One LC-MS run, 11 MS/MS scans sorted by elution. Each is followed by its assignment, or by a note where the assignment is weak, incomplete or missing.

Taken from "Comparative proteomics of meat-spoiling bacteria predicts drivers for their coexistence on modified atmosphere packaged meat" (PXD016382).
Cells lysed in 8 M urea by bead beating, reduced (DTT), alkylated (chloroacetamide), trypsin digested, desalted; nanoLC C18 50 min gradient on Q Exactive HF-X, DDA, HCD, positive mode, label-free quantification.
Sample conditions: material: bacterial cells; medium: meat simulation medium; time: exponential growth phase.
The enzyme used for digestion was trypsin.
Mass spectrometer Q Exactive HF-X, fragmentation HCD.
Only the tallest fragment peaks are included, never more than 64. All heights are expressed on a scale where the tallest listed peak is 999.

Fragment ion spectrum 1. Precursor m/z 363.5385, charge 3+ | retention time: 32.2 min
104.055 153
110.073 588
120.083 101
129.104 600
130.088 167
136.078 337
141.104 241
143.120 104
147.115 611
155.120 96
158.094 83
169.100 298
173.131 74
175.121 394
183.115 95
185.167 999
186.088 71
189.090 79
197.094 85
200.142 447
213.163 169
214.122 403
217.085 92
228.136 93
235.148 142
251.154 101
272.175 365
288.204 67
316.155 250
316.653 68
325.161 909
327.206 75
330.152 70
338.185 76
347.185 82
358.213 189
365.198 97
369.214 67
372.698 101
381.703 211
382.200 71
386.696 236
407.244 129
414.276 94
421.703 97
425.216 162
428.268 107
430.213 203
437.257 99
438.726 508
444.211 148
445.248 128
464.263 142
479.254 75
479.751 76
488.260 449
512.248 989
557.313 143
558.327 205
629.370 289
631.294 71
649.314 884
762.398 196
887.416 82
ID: LVNLHSSYR (99%)
Fragment matches: 110.073 imm. H, 136.078 imm. Y, 158.094 y1-NH3, 175.121 y1, 185.167 a2, 200.142 NL-CO internal, 213.163 b2, 214.122 VN internal, 228.136 NL internal, 251.154 LH internal, 316.155 y5-H2O²⁺, 325.161 y5²⁺, 327.206 b3, 338.185 y2, 365.198 NLH internal, 372.698 y6-H2O²⁺, 381.703 y6²⁺, 425.216 y3, 430.213 y7-NH3²⁺, 438.726 y7²⁺, 479.254 y8-H2O²⁺, 479.751 y8-NH3²⁺, 488.260 y8²⁺, 512.248 y4, 649.314 y5, 762.398 y6

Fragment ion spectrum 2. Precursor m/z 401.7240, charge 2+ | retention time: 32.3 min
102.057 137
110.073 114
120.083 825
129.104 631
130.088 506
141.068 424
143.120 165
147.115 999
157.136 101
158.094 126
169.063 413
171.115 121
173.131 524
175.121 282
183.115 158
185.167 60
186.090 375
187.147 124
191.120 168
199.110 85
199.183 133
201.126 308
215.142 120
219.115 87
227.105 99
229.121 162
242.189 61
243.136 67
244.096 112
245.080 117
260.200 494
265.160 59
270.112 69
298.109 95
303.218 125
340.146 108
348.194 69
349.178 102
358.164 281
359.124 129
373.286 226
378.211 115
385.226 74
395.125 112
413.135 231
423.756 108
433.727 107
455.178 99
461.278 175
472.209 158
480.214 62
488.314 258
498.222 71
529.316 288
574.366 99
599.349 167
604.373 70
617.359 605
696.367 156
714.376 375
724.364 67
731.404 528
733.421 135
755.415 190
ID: ANEDLIK (99%)
Fragment matches: 102.057 imm. E, 129.104 y1-H2O, 130.088 y1-NH3, 147.115 y1, 158.094 a2, 169.063 b2-NH3, 186.090 b2, 242.189 y2-H2O, 260.200 y2, 298.109 b3-NH3, 358.164 EDL internal, 359.124 NED internal, 373.286 y3, 413.135 b4-NH3, 472.209 NEDL internal, 488.314 y4, 599.349 y5-H2O, 617.359 y5, 714.376 y6-NH3, 731.404 y6

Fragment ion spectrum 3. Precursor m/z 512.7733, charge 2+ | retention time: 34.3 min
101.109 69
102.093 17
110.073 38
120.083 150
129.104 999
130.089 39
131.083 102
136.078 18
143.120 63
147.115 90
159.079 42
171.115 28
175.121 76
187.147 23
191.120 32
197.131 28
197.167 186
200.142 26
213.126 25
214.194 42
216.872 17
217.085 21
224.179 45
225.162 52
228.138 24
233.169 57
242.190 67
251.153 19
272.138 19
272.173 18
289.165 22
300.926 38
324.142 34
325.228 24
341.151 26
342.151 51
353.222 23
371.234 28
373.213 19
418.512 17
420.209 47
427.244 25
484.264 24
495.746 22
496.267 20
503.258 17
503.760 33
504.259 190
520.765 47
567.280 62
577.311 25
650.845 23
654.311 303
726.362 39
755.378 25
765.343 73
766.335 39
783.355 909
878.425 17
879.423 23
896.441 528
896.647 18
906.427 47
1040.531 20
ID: KIESFMNR (99%)
Fragment matches: 101.109 a1, 120.083 imm. F, 175.121 y1, 214.194 a2, 217.085 ES internal, 224.179 b2-H2O, 225.162 b2-NH3, 242.190 b2, 272.138 y2-NH3, 289.165 y2, 353.222 b3-H2O, 371.234 b3, 420.209 y3, 504.259 prec-NH3²⁺, 567.280 y4, 654.311 y5, 765.343 y6-H2O, 766.335 y6-NH3, 783.355 y6, 878.425 y7-H2O, 896.441 y7

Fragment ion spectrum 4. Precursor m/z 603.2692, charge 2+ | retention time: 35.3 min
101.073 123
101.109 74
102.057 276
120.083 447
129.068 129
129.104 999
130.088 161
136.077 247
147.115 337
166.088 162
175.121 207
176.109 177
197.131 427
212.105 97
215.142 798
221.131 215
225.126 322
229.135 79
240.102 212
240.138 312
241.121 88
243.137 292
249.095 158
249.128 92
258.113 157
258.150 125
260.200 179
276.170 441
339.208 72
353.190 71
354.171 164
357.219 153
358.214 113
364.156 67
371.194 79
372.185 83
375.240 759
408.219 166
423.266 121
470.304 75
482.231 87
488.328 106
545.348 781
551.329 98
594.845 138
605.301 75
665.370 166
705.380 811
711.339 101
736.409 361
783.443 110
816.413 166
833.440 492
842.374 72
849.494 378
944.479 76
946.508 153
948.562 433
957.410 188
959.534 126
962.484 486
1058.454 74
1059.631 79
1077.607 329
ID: FTDMSQAYDK (90%)
Fragment matches: 101.073 imm. Q, 101.109 imm. K, 120.083 imm. F, 129.104 y1-H2O, 130.088 y1-NH3, 136.077 imm. Y, 147.115 y1, 221.131 a2, 249.128 b2, 364.156 b3, 711.339 y6, 842.374 y7, 957.410 y8, 1058.454 y9

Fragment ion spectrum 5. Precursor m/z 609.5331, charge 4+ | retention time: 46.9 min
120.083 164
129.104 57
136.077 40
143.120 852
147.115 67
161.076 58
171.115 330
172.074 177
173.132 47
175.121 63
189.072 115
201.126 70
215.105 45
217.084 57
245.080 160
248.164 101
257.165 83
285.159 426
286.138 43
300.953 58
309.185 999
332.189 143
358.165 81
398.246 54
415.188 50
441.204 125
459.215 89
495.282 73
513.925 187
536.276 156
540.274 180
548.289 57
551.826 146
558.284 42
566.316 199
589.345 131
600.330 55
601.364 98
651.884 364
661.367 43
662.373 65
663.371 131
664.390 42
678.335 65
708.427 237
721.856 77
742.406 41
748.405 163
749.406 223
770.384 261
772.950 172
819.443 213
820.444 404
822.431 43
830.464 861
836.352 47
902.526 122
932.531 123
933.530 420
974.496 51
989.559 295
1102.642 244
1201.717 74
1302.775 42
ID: DSAAEKGHSNDEDSLDTPPFFR (60%)
Fragment matches: 120.083 imm. F, 175.121 y1, 332.189 y5²⁺, 566.316 y4, 663.371 y5, 836.352 b16²⁺
Probable co-eluting peptide: NGLLASLNSTAR, charge 2, m/z 608.85; its peaks: 172.074 b2, 285.159 b3, 398.246 b4, 548.289 y5, 661.367 y6, 748.405 y7, 819.443 y8, 932.531 y9, 1102.642 y11

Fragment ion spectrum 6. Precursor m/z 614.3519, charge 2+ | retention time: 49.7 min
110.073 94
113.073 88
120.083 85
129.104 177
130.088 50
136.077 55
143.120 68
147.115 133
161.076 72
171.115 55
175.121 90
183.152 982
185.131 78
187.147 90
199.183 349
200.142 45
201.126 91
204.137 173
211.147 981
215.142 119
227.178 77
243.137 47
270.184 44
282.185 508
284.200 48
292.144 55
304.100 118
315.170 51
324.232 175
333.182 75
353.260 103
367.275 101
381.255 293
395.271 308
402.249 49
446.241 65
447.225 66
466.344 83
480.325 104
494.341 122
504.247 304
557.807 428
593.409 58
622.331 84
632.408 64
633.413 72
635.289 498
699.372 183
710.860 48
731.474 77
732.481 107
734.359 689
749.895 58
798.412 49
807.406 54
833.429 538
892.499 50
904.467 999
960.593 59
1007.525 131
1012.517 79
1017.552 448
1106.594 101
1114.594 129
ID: LPIAVVMGNEGK (99%)
Fragment matches: 129.104 y1-H2O, 130.088 y1-NH3, 143.120 AV-CO internal, 147.115 y1, 171.115 AV internal, 183.152 a2, 185.131 IA internal, 204.137 y2, 211.147 b2, 270.184 AVV internal, 282.185 PIA internal, 284.200 IAV internal, 315.170 y3-H2O, 324.232 b3, 333.182 y3, 367.275 a4, 381.255 PIAV internal, 395.271 b4, 447.225 y4, 466.344 a5, 480.325 PIAVV internal, 494.341 b5, 504.247 y5, 557.807 y11²⁺, 593.409 b6, 635.289 y6, 734.359 y7, 833.429 y8, 904.467 y9, 1017.552 y10

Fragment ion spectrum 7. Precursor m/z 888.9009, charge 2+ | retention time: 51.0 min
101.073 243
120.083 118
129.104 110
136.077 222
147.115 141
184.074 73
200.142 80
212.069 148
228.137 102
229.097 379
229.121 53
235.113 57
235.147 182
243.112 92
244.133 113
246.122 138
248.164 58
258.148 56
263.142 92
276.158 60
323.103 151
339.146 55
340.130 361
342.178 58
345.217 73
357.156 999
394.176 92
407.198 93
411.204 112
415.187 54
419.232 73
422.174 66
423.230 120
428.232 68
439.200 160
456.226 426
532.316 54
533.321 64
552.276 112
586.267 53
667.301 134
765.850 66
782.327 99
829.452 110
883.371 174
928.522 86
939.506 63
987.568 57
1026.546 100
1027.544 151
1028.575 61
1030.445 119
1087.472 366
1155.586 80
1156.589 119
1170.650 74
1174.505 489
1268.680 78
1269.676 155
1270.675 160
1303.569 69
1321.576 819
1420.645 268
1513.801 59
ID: NNQVFSGFTDDEFEK (99%)
Fragment matches: 101.073 imm. Q, 120.083 imm. F, 129.104 y1-H2O, 147.115 y1, 200.142 QV-CO internal, 212.069 b2-NH3, 228.137 QV internal, 229.097 b2, 243.112 NQ internal, 258.148 y2-H2O, 276.158 y2, 339.146 b3-H2O, 340.130 b3-NH3, 357.156 b3, 423.230 y3, 428.232 a4, 439.200 b4-NH3, 456.226 b4, 552.276 y4, 586.267 b5-NH3, 667.301 y5, 765.850 y13-H2O²⁺, 782.327 y6, 883.371 y7, 1030.445 y8, 1087.472 y9, 1174.505 y10, 1303.569 y11-H2O, 1321.576 y11, 1420.645 y12

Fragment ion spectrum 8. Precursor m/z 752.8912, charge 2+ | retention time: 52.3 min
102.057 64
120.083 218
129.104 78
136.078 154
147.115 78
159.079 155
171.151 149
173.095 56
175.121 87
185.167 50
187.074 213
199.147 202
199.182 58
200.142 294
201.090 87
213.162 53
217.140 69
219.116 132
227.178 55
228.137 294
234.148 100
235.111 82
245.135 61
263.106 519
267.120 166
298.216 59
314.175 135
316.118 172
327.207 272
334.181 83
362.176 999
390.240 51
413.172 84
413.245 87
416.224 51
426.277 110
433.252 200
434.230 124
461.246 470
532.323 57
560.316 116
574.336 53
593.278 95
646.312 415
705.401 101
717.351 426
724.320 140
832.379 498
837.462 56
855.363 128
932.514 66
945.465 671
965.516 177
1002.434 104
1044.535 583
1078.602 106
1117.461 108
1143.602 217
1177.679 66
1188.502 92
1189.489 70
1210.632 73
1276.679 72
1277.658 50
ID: FDVVVLDAPDAESK (99%)
Fragment matches: 102.057 imm. E, 120.083 imm. F, 129.104 y1-H2O, 147.115 y1, 159.079 DA-CO internal, 171.151 VV-CO internal, 173.095 AE-CO internal, 185.167 VL-CO internal, 187.074 DA internal, 199.147 VV internal, 201.090 AE internal, 213.162 VL internal, 234.148 y2, 235.111 a2, 263.106 b2, 298.216 VVV internal, 314.175 DVV internal, 316.118 DAE internal, 334.181 a3, 362.176 b3, 413.172 PDAE internal, 413.245 DVVV internal, 416.224 y4-H2O, 433.252 a4, 434.230 y4, 461.246 b4, 532.323 a5, 560.316 b5, 646.312 y6, 717.351 y7, 832.379 y8, 945.465 y9, 1044.535 y10, 1143.602 y11

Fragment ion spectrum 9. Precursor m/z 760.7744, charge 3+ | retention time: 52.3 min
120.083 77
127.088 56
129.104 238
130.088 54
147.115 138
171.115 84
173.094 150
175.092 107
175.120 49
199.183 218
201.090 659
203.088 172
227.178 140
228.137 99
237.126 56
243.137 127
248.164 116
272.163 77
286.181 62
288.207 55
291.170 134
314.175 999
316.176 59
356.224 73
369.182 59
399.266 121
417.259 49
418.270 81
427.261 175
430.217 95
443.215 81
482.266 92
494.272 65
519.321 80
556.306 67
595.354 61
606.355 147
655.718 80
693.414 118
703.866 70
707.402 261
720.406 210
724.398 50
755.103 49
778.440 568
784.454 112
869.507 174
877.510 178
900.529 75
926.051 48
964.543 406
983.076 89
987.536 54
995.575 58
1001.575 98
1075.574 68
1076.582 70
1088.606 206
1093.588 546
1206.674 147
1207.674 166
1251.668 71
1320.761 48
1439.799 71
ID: AMINLGIKPIIEPIRGGTDGSK (90%)
Fragment matches: 129.104 y1-H2O, 130.088 y1-NH3, 147.115 y1, 175.092 a2, 203.088 b2, 291.170 y3, 316.176 b3, 430.217 b4, 494.272 y10²⁺, 655.718 y19³⁺, 693.414 y20³⁺, 720.406 y14²⁺, 755.103 prec-NH3³⁺, 784.454 y15²⁺, 869.507 y17²⁺, 926.051 y18²⁺, 983.076 y19²⁺, 987.536 y10, 995.575 b19²⁺, 1439.799 y14
Probable co-eluting peptide: AELIESVATSTGLTK, charge 2, m/z 760.42; its peaks: 201.090 b2, 248.164 y2, 314.175 b3, 418.270 y4, 427.261 b4, 519.321 y5, 556.306 b5, 606.355 y6, 707.402 y7, 778.440 y8, 877.510 y9, 964.543 y10, 1093.588 y11, 1206.674 y12

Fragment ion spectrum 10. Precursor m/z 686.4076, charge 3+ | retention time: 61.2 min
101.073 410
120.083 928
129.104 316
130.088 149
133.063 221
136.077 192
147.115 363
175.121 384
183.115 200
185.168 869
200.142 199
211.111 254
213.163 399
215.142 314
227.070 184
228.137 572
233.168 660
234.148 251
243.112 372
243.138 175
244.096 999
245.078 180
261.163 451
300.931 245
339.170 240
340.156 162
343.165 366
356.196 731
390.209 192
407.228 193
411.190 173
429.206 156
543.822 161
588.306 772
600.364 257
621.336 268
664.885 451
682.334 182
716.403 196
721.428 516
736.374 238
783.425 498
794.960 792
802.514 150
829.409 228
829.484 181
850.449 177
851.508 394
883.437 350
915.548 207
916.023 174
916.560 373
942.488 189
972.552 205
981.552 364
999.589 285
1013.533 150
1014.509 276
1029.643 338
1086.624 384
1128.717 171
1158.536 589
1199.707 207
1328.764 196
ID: INQLFIELSGIIKPQESK (90%)
Fragment matches: 101.073 imm. Q, 120.083 imm. F, 129.104 y1-H2O, 130.088 y1-NH3, 147.115 y1, 200.142 a2, 211.111 b2-NH3, 215.142 IE-CO internal, 228.137 b2, 233.168 LF-CO internal, 234.148 y2, 243.112 NQ internal, 243.138 IE internal, 261.163 LF internal, 339.170 b3-NH3, 356.196 b3, 390.209 FIE internal, 543.822 y10²⁺, 588.306 y5, 600.364 y11²⁺, 664.885 y12²⁺, 716.403 y6, 721.428 y13²⁺, 794.960 y14²⁺, 829.484 y7, 851.508 y15²⁺, 915.548 y16²⁺, 972.552 y17²⁺, 999.589 y9, 1086.624 y10, 1199.707 y11, 1328.764 y12

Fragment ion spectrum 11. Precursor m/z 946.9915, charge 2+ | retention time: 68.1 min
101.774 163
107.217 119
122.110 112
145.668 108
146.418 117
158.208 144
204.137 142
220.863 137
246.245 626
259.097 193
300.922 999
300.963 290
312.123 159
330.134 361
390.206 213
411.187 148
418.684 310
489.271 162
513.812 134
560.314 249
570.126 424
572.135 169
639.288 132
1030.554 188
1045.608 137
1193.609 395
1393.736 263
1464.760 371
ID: EEAVASLYEELVAVADGK (99%)
Fragment matches: 204.137 y2, 259.097 b2, 312.123 b3-H2O, 330.134 b3, 390.206 y4, 411.187 b4-H2O, 489.271 y5, 560.314 y6, 1030.554 y10, 1193.609 y11, 1393.736 y13, 1464.760 y14